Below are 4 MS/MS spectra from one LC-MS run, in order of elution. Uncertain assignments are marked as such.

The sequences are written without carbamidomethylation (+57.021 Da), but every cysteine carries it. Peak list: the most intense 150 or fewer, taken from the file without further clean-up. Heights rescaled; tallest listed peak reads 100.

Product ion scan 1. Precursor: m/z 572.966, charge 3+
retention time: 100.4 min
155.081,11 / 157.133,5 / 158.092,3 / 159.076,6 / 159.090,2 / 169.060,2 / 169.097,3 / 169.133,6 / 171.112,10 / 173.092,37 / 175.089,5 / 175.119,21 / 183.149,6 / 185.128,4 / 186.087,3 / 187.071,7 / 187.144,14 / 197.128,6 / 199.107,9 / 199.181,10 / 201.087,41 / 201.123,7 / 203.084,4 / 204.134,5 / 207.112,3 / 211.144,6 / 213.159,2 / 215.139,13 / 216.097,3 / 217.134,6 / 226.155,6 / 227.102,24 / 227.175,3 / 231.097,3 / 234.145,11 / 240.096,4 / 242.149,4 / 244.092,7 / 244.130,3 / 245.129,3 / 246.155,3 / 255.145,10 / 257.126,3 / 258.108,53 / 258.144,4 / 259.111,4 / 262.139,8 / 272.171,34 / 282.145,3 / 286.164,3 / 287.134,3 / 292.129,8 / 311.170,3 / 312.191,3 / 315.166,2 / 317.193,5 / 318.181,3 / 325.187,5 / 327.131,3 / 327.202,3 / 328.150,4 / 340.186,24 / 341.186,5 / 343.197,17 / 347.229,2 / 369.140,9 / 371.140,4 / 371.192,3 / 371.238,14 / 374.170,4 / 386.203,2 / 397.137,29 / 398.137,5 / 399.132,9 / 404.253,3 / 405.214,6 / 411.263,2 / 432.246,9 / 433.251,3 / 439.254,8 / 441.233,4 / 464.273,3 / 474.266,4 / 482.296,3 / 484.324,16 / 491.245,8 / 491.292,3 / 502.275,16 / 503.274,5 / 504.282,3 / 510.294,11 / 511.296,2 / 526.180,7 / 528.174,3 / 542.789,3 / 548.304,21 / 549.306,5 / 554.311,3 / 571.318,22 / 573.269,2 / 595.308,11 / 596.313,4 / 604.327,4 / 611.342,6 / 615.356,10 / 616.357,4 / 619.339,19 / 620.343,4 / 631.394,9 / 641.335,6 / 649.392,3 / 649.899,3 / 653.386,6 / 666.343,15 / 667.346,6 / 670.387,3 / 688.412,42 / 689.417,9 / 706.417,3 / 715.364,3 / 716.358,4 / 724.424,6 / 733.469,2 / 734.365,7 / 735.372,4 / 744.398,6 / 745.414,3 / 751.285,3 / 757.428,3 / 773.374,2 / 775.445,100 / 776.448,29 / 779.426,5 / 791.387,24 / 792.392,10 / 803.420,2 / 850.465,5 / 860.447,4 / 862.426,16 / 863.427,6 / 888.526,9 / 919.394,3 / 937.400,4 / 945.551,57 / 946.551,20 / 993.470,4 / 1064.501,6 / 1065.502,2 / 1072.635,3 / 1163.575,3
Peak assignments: 234.15 -> y2 +SK; 347.23 -> y3 +L; 404.25 -> y4 +G; 548.30 -> y6 +GS; 619.34 -> y7 +A; 734.37 -> y8 +D; 791.39 -> y9 +G; 862.43 -> y10 +A; 993.47 -> y11 +M; 1064.50 -> y12 +A; 1163.58 -> y13 +V; 215.14 -> b2 +IT; 312.19 -> b3 +P; 441.23 -> b4 +E; 554.31 -> b5 +I; 653.39 -> b6 +V; 724.42 -> b7 +A; 716.36 -> y8-H2O; 773.37 -> y9-H2O; 197.13 -> b2-H2O; 706.42 -> b7-H2O; 187.14 -> a2; 549.31 -> y6 iso1; 620.34 -> y7 iso1; 735.37 -> y8 iso1; 792.39 -> y9 iso1; 863.43 -> y10 iso1; 1065.50 -> y12 iso1
Shortlist:
#1 ITPEIVAMAGDAGSGLSK: confident
Backbone bonds with an ion: 14 of 17
Apparently also in the isolation window: AEGLSGFLVPR/2 at m/z 573.32, with 175.12 -> y1; 201.09 -> b2; 258.11 -> b3; 272.17 -> y2; 371.19 -> b4; 371.24 -> y3; 484.32 -> y4; 631.39 -> y5; 688.41 -> y6; 775.45 -> y7; 888.53 -> y8; 945.55 -> y9

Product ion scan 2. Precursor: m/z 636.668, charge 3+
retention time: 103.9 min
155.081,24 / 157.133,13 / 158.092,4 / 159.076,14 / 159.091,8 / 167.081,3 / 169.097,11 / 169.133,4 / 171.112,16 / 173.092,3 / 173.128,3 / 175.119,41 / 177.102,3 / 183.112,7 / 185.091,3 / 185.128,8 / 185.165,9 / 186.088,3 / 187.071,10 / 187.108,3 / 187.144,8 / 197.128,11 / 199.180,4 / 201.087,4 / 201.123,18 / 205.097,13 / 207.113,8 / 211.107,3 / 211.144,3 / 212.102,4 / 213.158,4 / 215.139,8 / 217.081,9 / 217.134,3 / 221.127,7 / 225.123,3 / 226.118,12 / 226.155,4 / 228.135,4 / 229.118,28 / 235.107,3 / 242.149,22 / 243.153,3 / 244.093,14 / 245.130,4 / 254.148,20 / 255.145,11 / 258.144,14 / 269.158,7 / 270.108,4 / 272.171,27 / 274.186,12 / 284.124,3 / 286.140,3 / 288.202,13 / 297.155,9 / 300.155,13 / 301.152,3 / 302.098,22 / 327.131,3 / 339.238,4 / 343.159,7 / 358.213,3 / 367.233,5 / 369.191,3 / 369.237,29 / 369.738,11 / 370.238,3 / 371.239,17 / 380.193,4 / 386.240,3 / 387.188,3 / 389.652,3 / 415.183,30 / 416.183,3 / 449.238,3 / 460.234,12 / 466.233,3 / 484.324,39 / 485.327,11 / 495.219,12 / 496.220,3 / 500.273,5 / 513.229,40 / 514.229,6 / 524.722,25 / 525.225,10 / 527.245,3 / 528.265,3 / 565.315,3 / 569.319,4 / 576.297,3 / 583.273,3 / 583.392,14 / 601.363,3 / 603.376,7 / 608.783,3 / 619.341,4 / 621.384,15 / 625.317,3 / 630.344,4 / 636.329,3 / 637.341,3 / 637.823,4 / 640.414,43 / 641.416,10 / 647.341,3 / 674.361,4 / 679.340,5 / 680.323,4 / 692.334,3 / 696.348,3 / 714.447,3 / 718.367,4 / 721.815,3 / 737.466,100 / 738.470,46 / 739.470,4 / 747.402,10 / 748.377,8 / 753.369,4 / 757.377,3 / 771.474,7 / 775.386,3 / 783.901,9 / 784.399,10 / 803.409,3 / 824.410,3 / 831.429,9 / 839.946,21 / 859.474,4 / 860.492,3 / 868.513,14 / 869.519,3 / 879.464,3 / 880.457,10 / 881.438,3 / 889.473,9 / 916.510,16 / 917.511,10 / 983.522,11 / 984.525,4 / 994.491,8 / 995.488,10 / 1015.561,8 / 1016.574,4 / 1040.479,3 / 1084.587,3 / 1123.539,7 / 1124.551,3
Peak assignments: 175.12 -> y1 +R; 272.17 -> y2 +P; 371.24 -> y3 +V; 484.32 -> y4 +I; 583.39 -> y5 +V; 640.41 -> y6 +G; 737.47 -> y7 +P; 369.24 -> y7 2+; 868.51 -> y8 +M; 983.52 -> y9 +D; 1084.59 -> y10 +T; 747.40 -> y15 2+; 229.12 -> b2 +ID; 300.16 -> b3 +A; 415.18 -> b4 +D; 528.27 -> b5 +L; 625.32 -> b6 +P; 696.35 -> b7 +A; 753.37 -> b8 +G; 824.41 -> b9 +A; 1040.48 -> b11 +TD; 158.09 -> y1-NH3; 255.15 -> y2-NH3; 831.43 -> y17-H2O 2+; 211.11 -> b2-H2O; 201.12 -> a2; 387.19 -> a4; 500.27 -> a5; 155.08 -> int PG; 159.08 -> int DA-CO; 169.10 -> int PA; 169.13 -> int VP-CO; 173.09 -> int AT; 185.17 -> int VI-CO; 187.07 -> int DA; 197.13 -> int VP; 211.14 -> int LP; 213.16 -> int VI; 217.08 -> int TD; 226.12 -> int PAG; 254.15 -> int PGV; 297.16 -> int PAGA; 301.15 -> int AGAT; 302.10 -> int DAD; 367.23 -> int PGVI; 513.23 -> int PAGATD; 369.74 -> y7 2+ iso1; 370.24 -> y7 2+ iso2; 416.18 -> b4 iso1; 485.33 -> y4 iso1; 514.23 -> int PAGATD iso1; 641.42 -> y6 iso1; 738.47 -> y7 iso1; 739.47 -> y7 iso2; 869.52 -> y8 iso1; 984.53 -> y9 iso1
Shortlist:
#1 IDADLPAGATDMPGVIVPR: confident
Backbone bonds with an ion: 17 of 18

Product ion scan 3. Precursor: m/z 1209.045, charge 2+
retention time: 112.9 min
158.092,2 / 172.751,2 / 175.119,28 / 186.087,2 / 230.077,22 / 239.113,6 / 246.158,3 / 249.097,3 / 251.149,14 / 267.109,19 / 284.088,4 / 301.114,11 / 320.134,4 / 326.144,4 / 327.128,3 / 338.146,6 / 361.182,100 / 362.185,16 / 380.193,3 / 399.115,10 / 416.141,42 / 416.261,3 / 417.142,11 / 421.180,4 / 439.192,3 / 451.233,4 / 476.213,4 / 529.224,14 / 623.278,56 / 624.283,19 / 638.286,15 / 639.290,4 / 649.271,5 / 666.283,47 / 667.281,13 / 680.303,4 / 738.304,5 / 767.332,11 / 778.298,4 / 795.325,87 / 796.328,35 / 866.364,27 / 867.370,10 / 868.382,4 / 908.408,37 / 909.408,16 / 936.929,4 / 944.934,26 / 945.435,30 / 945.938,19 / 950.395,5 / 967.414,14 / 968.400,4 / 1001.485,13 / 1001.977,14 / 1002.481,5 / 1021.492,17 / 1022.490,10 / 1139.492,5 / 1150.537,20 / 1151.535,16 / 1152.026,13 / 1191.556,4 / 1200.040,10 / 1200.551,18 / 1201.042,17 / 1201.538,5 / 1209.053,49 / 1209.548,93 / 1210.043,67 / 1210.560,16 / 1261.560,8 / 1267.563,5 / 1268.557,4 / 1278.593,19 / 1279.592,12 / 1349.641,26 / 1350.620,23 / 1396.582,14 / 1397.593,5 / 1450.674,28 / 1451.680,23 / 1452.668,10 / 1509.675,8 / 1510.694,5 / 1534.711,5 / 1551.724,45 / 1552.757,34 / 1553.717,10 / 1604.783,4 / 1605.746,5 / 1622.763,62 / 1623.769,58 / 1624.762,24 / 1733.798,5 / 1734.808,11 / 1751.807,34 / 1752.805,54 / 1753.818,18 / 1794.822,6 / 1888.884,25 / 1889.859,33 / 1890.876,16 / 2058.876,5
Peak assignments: 175.12 -> y1 +R; 361.18 -> y3 +GE; 476.21 -> y4 +D; 623.28 -> y5 +F; 738.30 -> y6 +D; 908.41 -> y8 +LG; 1021.49 -> y9 +I; 1150.54 -> y10 +E; 1278.59 -> y11 +Q; 1349.64 -> y12 +A; 1450.67 -> y13 +T; 1551.72 -> y14 +T; 1751.81 -> y16 +EA; 944.93 -> y17 2+ +H; 1001.49 -> y18 2+ +I; 230.08 -> b2 +DN; 301.11 -> b3 +A; 416.14 -> b4 +D; 529.22 -> b5 +I; 666.28 -> b6 +H; 795.33 -> b7 +E; 866.36 -> b8 +A; 967.41 -> b9 +T; 1139.49 -> b11 +TA; 1267.56 -> b12 +Q; 1509.68 -> b14 +EI; 1622.76 -> b15 +L; 1794.82 -> b17 +GD; 158.09 -> y1-NH3; 1261.56 -> y11-NH3; 1534.71 -> y14-NH3; 1733.80 -> y16-H2O; 284.09 -> b3-NH3; 399.12 -> b4-NH3; 778.30 -> b7-NH3; 1605.75 -> b15-NH3; 638.29 -> a6; 767.33 -> a7; 1200.04 -> prec-H2O 2+; 186.09 -> int NA; 239.11 -> int HE-CO; 249.10 -> int HE-H2O; 251.15 -> int IH; 267.11 -> int HE; 320.13 -> int HEA-H2O; 338.15 -> int HEA; 380.19 -> int IHE; 439.19 -> int HEAT; 451.23 -> int IHEA; 362.19 -> y3 iso1; 417.14 -> b4 iso1; 624.28 -> y5 iso1; 639.29 -> a6 iso1; 667.28 -> b6 iso1; 796.33 -> b7 iso1; 867.37 -> b8 iso1; 909.41 -> y8 iso1; 945.44 -> y17 2+ iso1; 945.94 -> y17 2+ iso2; 1022.49 -> y9 iso1; 1151.54 -> y10 iso1; 1200.55 -> prec-H2O 2+ iso1; 1201.04 -> prec-H2O 2+ iso2; 1201.54 -> prec-H2O 2+ iso3; 1268.56 -> b12 iso1; 1279.59 -> y11 iso1; 1451.68 -> y13 iso1; 1623.77 -> b15 iso1; 1624.76 -> b15 iso2; 1752.81 -> y16 iso1; 1753.82 -> y16 iso2
Shortlist:
#1 DNADIHEATTAQEILGDFDGER: confident
Backbone bonds with an ion: 19 of 21

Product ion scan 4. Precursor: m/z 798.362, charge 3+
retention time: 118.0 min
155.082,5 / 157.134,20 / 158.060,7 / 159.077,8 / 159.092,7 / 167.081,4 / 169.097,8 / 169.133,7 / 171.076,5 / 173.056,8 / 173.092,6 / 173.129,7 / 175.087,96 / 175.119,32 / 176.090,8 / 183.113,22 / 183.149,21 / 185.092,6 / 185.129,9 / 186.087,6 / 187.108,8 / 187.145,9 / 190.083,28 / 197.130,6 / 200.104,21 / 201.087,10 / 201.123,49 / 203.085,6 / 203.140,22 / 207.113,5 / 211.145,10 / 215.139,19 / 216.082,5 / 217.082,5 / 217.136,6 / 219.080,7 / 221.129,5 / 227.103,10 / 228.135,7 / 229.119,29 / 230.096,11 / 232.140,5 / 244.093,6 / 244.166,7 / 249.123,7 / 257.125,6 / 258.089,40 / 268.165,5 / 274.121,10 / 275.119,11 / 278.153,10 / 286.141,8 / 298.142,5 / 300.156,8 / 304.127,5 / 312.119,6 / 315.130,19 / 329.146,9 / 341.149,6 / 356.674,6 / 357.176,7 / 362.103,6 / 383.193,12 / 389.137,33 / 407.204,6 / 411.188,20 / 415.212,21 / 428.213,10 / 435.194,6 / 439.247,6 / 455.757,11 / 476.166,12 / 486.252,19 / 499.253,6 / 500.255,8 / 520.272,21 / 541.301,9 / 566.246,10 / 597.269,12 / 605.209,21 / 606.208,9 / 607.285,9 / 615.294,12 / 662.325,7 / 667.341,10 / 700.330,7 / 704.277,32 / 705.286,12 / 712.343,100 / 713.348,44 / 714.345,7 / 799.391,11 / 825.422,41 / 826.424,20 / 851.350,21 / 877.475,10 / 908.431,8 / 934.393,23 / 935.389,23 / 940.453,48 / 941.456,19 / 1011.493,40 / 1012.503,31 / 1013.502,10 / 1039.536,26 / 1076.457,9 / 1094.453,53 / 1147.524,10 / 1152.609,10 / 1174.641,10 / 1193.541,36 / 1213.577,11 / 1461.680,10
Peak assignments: 278.15 -> y2 +MK; 415.21 -> y3 +H; 486.25 -> y4 +A; 615.29 -> y5 +E; 712.34 -> y6 +P; 356.67 -> y6 2+; 825.42 -> y7 +L; 940.45 -> y8 +D; 1011.49 -> y9 +A; 1213.58 -> y10 +W(ox); 607.29 -> y10 2+; 1461.68 -> y12 +FT; 229.12 -> b2 +LD; 704.28 -> b6; 201.12 -> a2; 298.14 -> int PEA; 300.16 -> int ADL; 476.17 -> int PCMS; 605.21 -> int PCMSE; 159.09 -> imm W; 606.21 -> int PCMSE iso1; 705.29 -> b6 iso1; 713.35 -> y6 iso1; 714.35 -> y6 iso2; 826.42 -> y7 iso1; 941.46 -> y8 iso1; 1012.50 -> y9 iso1; 1013.50 -> y9 iso2
Shortlist:
#1 LDPCMSEVFTW(ox)ADLPEAHMK: likely
#2 LDPCM(ox)SEVFTWADLPEAHMK: unlikely

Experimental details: Species in the dataset: Alteromonas macleodii and Ruegeria pomeroyi DSS-3. Sample details: strain: DSS-3; material: cells; medium: acetate. The digest was prepared with trypsin. The instrument in this experiment was Orbitrap Fusion.